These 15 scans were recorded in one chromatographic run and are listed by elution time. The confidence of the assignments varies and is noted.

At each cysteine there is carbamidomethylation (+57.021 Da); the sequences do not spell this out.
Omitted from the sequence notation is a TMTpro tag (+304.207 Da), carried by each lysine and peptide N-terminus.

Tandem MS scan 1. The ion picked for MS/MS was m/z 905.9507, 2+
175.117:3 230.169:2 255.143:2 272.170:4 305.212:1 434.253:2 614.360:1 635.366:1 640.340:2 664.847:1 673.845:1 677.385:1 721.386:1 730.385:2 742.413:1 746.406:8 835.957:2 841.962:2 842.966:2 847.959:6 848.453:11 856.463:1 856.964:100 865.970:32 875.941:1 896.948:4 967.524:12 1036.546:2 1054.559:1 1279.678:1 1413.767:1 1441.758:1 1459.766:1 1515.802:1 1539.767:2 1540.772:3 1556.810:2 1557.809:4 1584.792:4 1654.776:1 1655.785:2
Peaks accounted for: 175.117: y1 +R | 272.170: y2 +P | 614.360: y6 | 742.413: y7 +Q | 967.524: y9 +PQ | 434.253: b1 +E | 677.385: b3 +SR | 255.143: y2-NH3 | 1036.546: y10-H3PO4 | 1279.678: y12-H3PO4 | 640.340: y12-H3PO4^2 | 746.406: b4-H3PO4 | 664.847: b10-H3PO4^2 | 1441.758: b11-H3PO4 | 721.386: b11-H3PO4^2 | 856.964: parent-H3PO4^2 | 896.948: parent-H2O^2 | 305.212: cleaved tag
Putative peptide: ESRS(ph)PQQSAALPR
Posterior probability: 0.95
Competing matches: n/a
Chemical formula: C66[13C]7H125N22[15N]2O27P | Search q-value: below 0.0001 | Species: Homo sapiens | Neutral mass: 1809.887 Da

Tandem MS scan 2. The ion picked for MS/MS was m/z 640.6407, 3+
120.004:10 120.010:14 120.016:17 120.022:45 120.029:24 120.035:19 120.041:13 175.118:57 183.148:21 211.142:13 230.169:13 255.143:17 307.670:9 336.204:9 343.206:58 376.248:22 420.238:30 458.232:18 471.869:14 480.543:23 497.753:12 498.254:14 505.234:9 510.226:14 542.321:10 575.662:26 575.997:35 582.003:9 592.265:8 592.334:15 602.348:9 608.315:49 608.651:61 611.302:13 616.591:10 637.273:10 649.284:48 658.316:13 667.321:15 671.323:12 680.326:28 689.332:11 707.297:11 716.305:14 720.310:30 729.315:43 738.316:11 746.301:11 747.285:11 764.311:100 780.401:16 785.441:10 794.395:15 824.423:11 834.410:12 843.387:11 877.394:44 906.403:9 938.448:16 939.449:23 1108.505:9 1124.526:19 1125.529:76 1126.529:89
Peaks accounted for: 175.118: y1 +R | 307.670: y5^2 | 497.753: y9^2 | 420.238: b1 +D | 602.348: b3-H3PO4 | 824.423: b13-H3PO4^2 | 498.254: y9^2 iso1
Putative peptide: DLS(ph)PEPAPDEGPRR
Posterior probability: 0.90
Competing matches: n/a
Chemical formula: C72[13C]7H128N21[15N]2O30P | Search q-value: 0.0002 | Species: Homo sapiens | Neutral mass: 1918.900 Da

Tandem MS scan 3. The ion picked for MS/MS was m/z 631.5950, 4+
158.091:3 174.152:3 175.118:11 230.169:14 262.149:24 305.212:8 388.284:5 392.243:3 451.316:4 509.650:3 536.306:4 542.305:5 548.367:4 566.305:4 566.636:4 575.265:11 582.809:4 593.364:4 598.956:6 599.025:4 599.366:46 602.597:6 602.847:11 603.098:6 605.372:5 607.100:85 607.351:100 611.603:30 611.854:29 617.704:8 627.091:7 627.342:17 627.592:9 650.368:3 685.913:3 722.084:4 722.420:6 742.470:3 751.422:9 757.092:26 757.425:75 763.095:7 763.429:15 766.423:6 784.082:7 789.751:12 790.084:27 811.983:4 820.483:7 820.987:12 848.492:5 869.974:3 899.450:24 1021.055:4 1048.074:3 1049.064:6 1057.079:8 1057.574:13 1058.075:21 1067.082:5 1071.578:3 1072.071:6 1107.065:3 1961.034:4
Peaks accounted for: 175.118: y1 +R | 262.149: y2 +S | 575.265: y5 +PSE | 899.450: y8 +PNL | 392.243: b1 +S | 542.305: b6^3 | 650.368: b9^3 +PNL | 1067.082: b11^2 +PS | 158.091: y1-NH3 | 1058.075: b11-H2O^2 | 607.100: parent-H3PO4^4 | 627.091: parent-H2O^4 | 627.342: parent-NH3^4 | 305.212: cleaved tag | 607.351: parent-H3PO4^4 iso1 | 627.592: parent-NH3^4 iso1
Putative peptide: SNSKS(ph)KPNLPSESR
Posterior probability: 0.50
Competing matches: SNS(ph)KSKPNLPSESR [0.35]; something unlisted [0.15]
Neutral mass: 2522.351 Da

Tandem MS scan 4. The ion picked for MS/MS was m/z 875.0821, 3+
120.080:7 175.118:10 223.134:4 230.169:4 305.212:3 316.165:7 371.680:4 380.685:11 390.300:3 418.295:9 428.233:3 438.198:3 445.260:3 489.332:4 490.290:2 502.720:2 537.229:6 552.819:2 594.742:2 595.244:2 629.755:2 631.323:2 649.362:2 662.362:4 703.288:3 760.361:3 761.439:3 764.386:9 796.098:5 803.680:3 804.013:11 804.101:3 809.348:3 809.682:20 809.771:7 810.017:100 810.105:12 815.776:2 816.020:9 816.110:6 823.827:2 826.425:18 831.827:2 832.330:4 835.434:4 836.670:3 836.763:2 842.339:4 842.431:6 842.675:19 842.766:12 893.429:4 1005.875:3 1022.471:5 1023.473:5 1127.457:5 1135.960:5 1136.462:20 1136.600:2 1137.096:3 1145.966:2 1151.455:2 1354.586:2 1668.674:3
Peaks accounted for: 175.118: y1 +R | 490.290: b2 +GQ | 552.819: y10-H3PO4^2 | 842.431: parent-H3PO4^3 | 305.212: cleaved tag | 842.766: parent-H3PO4^3 iso1
Putative peptide: GQPEGPLPSSS(ph)PRS(ph)PSGLRPR
Posterior probability: 0.25
Competing matches: GQPEGPLPSSS(ph)PRSPS(ph)GLRPR [0.10]; GQPEGPLPS(ph)SSPRS(ph)PSGLRPR [0.05]; GQPEGPLPSS(ph)SPRS(ph)PSGLRPR [0.05]; something unlisted [0.55]
Neutral mass: 2622.224 Da

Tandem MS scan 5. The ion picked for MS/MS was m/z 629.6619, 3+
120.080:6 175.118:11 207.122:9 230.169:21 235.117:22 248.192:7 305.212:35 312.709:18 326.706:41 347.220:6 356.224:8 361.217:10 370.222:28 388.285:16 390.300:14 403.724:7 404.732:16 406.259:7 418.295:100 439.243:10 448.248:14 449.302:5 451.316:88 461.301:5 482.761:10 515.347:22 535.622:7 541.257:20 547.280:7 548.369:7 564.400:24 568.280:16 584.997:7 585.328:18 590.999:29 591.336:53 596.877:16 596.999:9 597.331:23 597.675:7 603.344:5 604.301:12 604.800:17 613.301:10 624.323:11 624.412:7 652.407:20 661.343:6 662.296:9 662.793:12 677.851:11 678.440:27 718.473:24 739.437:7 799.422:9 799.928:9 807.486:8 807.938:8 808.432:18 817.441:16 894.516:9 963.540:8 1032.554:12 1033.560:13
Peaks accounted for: 451.316: y1 +K | 564.400: y2 +I | 678.440: y3 +N | 807.486: y4 +E | 894.516: y5 +S | 418.295: b1 +L | 515.347: b2 +P | 652.407: b3 +H | 326.706: b3^2 | 739.437: b4 +S | 370.222: b4^2 | 662.296: b9^2 | 439.243: y5-NH3^2 | 963.540: y6-H2O | 482.761: y6-NH3^2 | 361.217: b4-H2O^2 | 404.732: b5-H3PO4^2 | 448.248: b6-H3PO4^2 | 613.301: b9-H3PO4^2 | 390.300: a1 | 624.412: a3 | 596.999: parent-H3PO4^3 | 207.122: int PH-CO | 235.117: int PH | 305.212: cleaved tag | 662.793: b9^2 iso1
Putative peptide: LPHSS(ph)SSENIK
Posterior probability: 0.80
Competing matches: LPHSSS(ph)SENIK [0.15]
Species: Homo sapiens | Neutral mass: 1885.964 Da

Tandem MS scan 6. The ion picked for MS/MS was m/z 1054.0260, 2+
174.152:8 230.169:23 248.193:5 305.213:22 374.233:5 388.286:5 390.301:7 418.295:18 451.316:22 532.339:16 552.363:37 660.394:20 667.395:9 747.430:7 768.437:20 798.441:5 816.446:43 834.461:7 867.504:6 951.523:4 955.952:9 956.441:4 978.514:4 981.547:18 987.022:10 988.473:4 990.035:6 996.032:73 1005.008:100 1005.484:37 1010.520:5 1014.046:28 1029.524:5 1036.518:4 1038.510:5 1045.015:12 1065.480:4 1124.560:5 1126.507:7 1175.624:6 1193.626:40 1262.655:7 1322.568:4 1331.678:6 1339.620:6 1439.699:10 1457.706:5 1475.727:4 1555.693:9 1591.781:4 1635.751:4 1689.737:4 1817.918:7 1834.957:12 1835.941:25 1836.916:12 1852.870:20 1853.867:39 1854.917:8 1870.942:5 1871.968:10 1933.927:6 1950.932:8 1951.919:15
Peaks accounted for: 451.316: y1 +K | 552.363: y2 +T | 667.395: y3 +D | 768.437: y4 +T | 867.504: y5 +V | 981.547: y6 +N | 1193.626: y8 +PD | 1689.737: y12 | 418.295: b1 +L | 532.339: b2 +N | 660.394: b3 +Q | 747.430: b4 +S | 1126.507: b7 +S(ph)PD | 1339.620: b9 +NV | 1555.693: b11 +TD | 1175.624: y8-H2O | 1262.655: y9-H3PO4 | 1591.781: y12-H3PO4 | 816.446: b5-H3PO4 | 1457.706: b11-H3PO4 | 390.301: a1 | 1045.015: parent-H2O^2 | 305.213: cleaved tag
Putative peptide: LNQSS(ph)PDNVTDTK
Posterior probability: 0.99
Competing matches: n/a
Chemical formula: C73[13C]14H146N19[15N]4O34P | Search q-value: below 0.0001 | Species: Homo sapiens | Neutral mass: 2106.037 Da

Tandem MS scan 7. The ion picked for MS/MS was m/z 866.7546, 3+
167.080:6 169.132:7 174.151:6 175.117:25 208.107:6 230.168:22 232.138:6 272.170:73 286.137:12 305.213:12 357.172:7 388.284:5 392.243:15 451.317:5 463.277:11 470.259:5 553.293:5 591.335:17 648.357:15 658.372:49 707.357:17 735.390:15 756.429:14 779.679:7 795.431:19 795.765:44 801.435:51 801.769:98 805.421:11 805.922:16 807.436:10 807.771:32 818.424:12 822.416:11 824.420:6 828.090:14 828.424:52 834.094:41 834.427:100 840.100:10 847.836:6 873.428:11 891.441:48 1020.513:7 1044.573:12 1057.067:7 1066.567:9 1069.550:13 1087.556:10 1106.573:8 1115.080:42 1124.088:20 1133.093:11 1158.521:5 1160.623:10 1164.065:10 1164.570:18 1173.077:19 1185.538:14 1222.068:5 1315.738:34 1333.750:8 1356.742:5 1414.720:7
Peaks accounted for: 175.117: y1 +R | 272.170: y2 +P | 707.357: y9^2 | 805.421: y11^2 +PV | 392.243: b1 +S | 463.277: b2 +A | 591.335: b3 +Q | 648.357: b4 +G | 735.390: b5 +S | 822.416: b6 +S | 1185.538: b9 +S(ph)PV | 1315.738: y9-H3PO4 | 658.372: y9-H3PO4^2 | 756.429: y11-H3PO4^2 | 891.441: b7-H3PO4 | 1087.556: b9-H3PO4 | 834.094: parent-H3PO4^3 | 305.213: cleaved tag | 805.922: y11^2 iso1 | 834.427: parent-H3PO4^3 iso1
Putative peptide: SAQGSSS(ph)PVPSMVQKS(ph)PR
Posterior probability: 0.90
Competing matches: SAQGSSS(ph)PVPS(ph)MVQKSPR [0.05]
Chemical formula: C91[13C]14H180N26[15N]4O39P2S | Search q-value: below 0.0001 | Species: Homo sapiens | Neutral mass: 2597.242 Da

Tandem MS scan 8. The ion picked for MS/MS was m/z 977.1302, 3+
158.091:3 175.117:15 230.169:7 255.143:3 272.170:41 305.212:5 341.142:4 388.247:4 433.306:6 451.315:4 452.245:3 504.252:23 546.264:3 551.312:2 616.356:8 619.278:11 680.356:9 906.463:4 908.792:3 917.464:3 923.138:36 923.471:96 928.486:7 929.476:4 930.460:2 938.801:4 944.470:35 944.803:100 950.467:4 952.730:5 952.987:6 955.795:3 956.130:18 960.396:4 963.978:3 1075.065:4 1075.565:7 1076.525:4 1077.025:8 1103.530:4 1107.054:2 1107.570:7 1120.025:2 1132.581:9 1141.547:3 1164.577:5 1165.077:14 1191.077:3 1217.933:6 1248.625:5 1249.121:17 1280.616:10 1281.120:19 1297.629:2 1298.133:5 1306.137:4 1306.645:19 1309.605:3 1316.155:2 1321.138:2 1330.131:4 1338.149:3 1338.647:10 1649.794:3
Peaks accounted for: 175.117: y1 +R | 272.170: y2 +P | 452.245: b1 +M(ox) | 551.312: b2 +V | 680.356: b3 +E | 1107.054: b17^2 | 1164.577: b18^2 +D | 158.091: y1-NH3 | 255.143: y2-NH3 | 504.252: y4-H3PO4 | 619.278: y5-H3PO4 | 960.396: y8-H3PO4 | 1076.525: y19-H3PO4^2 | 616.356: b3-CH4SO | 1280.616: b20-H3PO4^2 | 944.470: parent-H3PO4^3 | 955.795: parent-CH4SO^3 | 341.142: int PEN | 305.212: cleaved tag | 944.803: parent-H3PO4^3 iso1 | 1077.025: y19-H3PO4^2 iso1 | 1281.120: b20-H3PO4^2 iso1
Putative peptide: M(ox)VEPENAVTITPLRPEDDYS(ph)PR
Posterior probability: 0.90
Competing matches: n/a
Chemical formula: C117[13C]7H199N30[15N]2O45PS | Species: Homo sapiens | Neutral mass: 2928.369 Da

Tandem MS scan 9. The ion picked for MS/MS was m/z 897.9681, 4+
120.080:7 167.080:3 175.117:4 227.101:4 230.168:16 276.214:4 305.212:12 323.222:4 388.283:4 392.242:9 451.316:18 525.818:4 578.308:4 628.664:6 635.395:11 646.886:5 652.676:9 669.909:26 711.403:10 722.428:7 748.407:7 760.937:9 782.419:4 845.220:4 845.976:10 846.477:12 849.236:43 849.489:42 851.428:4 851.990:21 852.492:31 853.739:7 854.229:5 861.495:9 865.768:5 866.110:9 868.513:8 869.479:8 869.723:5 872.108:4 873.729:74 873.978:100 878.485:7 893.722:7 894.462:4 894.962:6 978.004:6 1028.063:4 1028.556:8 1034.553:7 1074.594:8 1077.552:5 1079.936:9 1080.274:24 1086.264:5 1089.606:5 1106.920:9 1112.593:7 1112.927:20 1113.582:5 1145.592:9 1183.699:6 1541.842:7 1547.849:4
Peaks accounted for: 451.316: y1 +K | 635.395: y3 +PS | 722.428: y4 +S | 669.909: y7^2 +PSK | 894.962: y11^2 | 392.242: b1 +S | 525.818: b4^2 +PEK | 646.886: b6^2 +IE | 711.403: b7^2 +E | 760.937: b8^2 +V | 845.976: y11-H3PO4^2 | 851.990: b10-H3PO4^2 | 893.722: parent-NH3^4 | 305.212: cleaved tag | 846.477: y11-H3PO4^2 iso1 | 852.492: b10-H3PO4^2 iso1
Putative peptide: SPEKIEEVLS(ph)PEGS(ph)PSKSPSK
Posterior probability: 0.98
Competing matches: n/a
Chemical formula: C127[13C]28H260N28[15N]8O54P2 | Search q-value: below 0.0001 | Neutral mass: 3587.843 Da

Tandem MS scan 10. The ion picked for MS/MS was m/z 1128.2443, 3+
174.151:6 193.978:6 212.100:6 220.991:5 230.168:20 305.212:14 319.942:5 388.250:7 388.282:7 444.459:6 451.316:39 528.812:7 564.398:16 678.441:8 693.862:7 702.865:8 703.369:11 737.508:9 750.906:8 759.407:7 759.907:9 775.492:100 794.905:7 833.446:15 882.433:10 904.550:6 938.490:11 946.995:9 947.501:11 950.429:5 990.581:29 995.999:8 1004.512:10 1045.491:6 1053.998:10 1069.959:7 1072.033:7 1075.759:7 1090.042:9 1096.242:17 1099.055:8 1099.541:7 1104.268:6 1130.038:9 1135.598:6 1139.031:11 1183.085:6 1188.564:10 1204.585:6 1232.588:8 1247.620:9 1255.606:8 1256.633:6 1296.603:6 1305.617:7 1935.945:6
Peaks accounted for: 451.316: y1 +K | 564.398: y2 +L | 678.441: y3 +N | 775.492: y4 +P | 388.250: y4^2 | 990.581: y6 +SQ | 737.508: b1 +K | 528.812: b4-H3PO4^2 | 702.865: b7-H3PO4^2 | 759.407: b8-H3PO4^2 | 946.995: b11-H3PO4^2 | 1004.512: b12-H3PO4^2 | 1139.031: b14-NH3^2 | 1188.564: b15-NH3^2 | 212.100: int PN | 305.212: cleaved tag | 703.369: b7-H3PO4^2 iso1 | 759.907: b8-H3PO4^2 iso1 | 947.501: b11-H3PO4^2 iso1
Putative peptide: KYS(ph)SCSTIFLDDSTVSQPNLK
Posterior probability: 0.45
Competing matches: KYSS(ph)CSTIFLDDSTVSQPNLK [0.45]; KYSSCS(ph)TIFLDDSTVSQPNLK [0.05]
Neutral mass: 3381.711 Da

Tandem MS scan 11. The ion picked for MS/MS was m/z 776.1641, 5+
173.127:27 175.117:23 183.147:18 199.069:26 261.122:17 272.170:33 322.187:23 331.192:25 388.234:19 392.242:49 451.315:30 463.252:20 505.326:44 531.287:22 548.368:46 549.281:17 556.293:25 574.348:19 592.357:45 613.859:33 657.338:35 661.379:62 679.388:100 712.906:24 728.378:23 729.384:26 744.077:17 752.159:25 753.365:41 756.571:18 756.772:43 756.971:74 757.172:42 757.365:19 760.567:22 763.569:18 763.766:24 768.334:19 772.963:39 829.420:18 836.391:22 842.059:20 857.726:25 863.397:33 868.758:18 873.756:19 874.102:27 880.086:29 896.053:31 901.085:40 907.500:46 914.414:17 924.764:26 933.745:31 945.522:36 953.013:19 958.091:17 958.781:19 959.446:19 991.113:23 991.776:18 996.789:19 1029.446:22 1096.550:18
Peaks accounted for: 175.117: y1 +R | 272.170: y2 +P | 556.293: y4 +HF | 657.338: y5 +T | 728.378: y6 +A | 829.420: y7 +T | 392.242: b1 +S | 505.326: b2 +L | 592.357: b3 +S | 679.388: b4 +S | 907.500: b6 +LD | 953.013: b15^2 | 1096.550: y10-CH4SO | 574.348: b3-H2O | 661.379: b4-H2O | 756.571: parent-H3PO4^5 | 756.772: parent-H3PO4^5 iso1 | 756.971: parent-H3PO4^5 iso2 | 757.172: parent-H3PO4^5 iso3
Putative peptide: SLSSLDTALAELRENHGQADHS(ph)PSM(ox)TATHFPR
Posterior probability: 0.55
Competing matches: SLSSLDTALAELRENHGQADHSPS(ph)M(ox)TATHFPR [0.20]; SLSSLDT(ph)ALAELRENHGQADHSPSM(ox)TATHFPR [0.10]; something unlisted [0.15]
Neutral mass: 3875.784 Da

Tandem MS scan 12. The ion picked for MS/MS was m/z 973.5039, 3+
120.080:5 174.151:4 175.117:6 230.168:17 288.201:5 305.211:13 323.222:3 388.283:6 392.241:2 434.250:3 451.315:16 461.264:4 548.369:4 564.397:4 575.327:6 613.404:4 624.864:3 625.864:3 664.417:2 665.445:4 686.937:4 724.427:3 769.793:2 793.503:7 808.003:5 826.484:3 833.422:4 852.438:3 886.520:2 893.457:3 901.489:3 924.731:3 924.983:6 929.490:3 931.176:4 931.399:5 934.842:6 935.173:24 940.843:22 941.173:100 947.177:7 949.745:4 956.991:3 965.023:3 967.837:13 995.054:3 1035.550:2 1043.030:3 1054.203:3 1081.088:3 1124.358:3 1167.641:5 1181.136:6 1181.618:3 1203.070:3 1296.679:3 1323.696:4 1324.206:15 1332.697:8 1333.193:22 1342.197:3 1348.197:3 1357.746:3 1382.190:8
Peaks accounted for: 451.315: y1 +K | 564.397: y2 +L | 665.445: y3 +T | 793.503: y5 +GA | 613.404: y6^2 +K | 686.937: y7^2 +F | 808.003: y9^2 +EL | 392.241: b1 +S | 931.399: b6 | 461.264: b2-H3PO4 | 833.422: b6-H3PO4 | 1043.030: b14-H3PO4^2 | 940.843: parent-H3PO4^3 | 120.080: F immonium | 305.211: cleaved tag
Putative peptide: SS(ph)LSGDEEDELFKGATLK
Posterior probability: 0.50
Competing matches: SSLS(ph)GDEEDELFKGATLK [0.50]
Species: Homo sapiens | Neutral mass: 2917.490 Da

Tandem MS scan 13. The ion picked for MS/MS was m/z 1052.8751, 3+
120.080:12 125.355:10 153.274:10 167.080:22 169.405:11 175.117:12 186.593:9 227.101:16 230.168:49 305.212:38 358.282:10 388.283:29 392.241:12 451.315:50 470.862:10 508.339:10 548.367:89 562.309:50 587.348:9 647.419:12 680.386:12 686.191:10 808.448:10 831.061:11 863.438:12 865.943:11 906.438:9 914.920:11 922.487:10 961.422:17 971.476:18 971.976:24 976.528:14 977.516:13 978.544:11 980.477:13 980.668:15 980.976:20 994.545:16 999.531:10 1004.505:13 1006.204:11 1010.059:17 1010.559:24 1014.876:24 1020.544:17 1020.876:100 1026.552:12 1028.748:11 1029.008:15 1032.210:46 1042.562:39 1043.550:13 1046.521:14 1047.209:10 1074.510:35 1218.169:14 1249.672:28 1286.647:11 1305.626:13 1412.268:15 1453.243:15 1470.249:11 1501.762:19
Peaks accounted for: 451.315: y1 +K | 548.367: y2 +P | 980.668: y3 +K | 647.419: y6^2 +LEA | 392.241: b1 +S | 961.422: b6 | 1074.510: b7 +I | 562.309: b3-H3PO4 | 863.438: b6-H3PO4 | 976.528: b7-H3PO4 | 1047.209: parent-NH3^3 | 120.080: F immonium | 305.212: cleaved tag
Putative peptide: STS(ph)PFGIPEEASEM(ox)LEAKPK
Posterior probability: 0.85
Competing matches: ST(ph)SPFGIPEEASEM(ox)LEAKPK [0.05]
Chemical formula: C118[13C]21H226N25[15N]6O46PS | Species: Homo sapiens | Neutral mass: 3155.603 Da

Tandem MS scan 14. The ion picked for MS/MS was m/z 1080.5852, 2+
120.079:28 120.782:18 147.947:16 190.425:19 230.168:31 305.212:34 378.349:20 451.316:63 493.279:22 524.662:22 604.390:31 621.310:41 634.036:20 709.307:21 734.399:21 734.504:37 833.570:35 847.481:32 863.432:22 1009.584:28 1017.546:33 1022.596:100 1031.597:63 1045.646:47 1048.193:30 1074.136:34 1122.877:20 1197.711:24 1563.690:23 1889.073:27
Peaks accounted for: 451.316: y1 +K | 734.504: y4 +GLL | 833.570: y5 +V | 1045.646: y7 +PD | 621.310: b3 +NSD | 734.399: b4 +L | 847.481: b5 +L | 1017.546: b7-H3PO4 | 1031.597: parent-H3PO4^2 | 305.212: cleaved tag
Putative peptide: NSDLLTS(ph)PDVGLLK
Posterior probability: 0.90
Competing matches: NSDLLT(ph)SPDVGLLK [0.05]
Chemical formula: C80[13C]14H161N18[15N]4O32P | Neutral mass: 2159.156 Da

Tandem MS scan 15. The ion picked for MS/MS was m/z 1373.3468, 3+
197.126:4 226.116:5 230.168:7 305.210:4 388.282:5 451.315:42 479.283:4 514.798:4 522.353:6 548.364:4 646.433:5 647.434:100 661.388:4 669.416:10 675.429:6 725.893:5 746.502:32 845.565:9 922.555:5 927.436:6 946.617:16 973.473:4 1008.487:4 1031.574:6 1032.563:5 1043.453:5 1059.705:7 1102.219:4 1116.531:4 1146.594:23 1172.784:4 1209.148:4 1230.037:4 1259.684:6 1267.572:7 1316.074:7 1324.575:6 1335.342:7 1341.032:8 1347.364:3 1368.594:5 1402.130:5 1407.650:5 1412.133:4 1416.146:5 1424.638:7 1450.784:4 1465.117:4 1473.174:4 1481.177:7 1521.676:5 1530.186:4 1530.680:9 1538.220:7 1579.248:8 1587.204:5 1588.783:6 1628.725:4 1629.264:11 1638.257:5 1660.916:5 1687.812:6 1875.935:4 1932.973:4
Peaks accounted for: 451.315: y1 +K | 647.434: y3 +PV | 746.502: y4 +V | 845.565: y5 +V | 946.617: y6 +T | 1059.705: y7 +I | 1172.784: y8 +L | 661.388: b3 +RAE | 1031.574: b6 +QIE | 1146.594: b7 +D | 1259.684: b8 +I | 1875.935: b14 | 1230.037: b19^2 | 1316.074: b21^2 +GD | 1530.186: b25^2 | 1008.487: b16-H3PO4^2 | 1116.531: b18-H3PO4^2 | 1324.575: b22-H3PO4^2 | 1424.638: b24-H3PO4^2 | 1465.117: b24-NH3^2 | 1481.177: b25-H3PO4^2 | 1521.676: b25-NH3^2 | 1628.725: b27-NH3^2 | 197.126: int VP | 305.210: cleaved tag | 1530.680: b25^2 iso1
Putative peptide: RAEQIEDINNTGTES(ph)ASEEGDDSLLITVVPVK
Posterior probability: 0.60
Competing matches: RAEQIEDINNTGTESAS(ph)EEGDDSLLITVVPVK [0.25]; RAEQIEDINNTGT(ph)ESASEEGDDSLLITVVPVK [0.10]; RAEQIEDINNT(ph)GTESASEEGDDSLLITVVPVK [0.05]
Species: Homo sapiens | Neutral mass: 4117.019 Da

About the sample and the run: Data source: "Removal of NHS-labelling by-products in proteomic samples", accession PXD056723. Organisms in this study: Homo sapiens and Bos taurus. Conditions of this sample: strain: Expi293; material: cell line tryptic peptides; treatment: pooled quench conditions; extract: phosphopeptide enriched (Zr IMAC); pooled channels: Tris, hydroxylamine, methylamine quench. Digestion: trypsin. Fragmentation was carried out by HCD, with Orbitrap Ascend as the instrument.